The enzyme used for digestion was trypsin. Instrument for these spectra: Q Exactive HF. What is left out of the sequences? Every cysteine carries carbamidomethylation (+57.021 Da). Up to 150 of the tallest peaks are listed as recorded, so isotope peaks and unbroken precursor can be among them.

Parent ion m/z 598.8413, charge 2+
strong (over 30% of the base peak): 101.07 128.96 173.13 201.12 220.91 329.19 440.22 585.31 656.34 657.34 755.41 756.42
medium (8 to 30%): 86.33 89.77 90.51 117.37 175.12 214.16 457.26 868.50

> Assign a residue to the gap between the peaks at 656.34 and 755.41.
The difference is 99.07, which corresponds to valine (V), residue mass 99.07.

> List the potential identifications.
TVQIVAGAPNAR 0.99

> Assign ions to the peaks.
175.12 y1; 457.26 y4; 585.31 y6; 656.34 y7; 755.41 y8; 868.50 y9; 201.12 b2; 329.19 b3; 440.22 y4-NH3; 173.13 a2; 101.07 imm(Q); 657.34 y7 13C; 756.42 y8 13C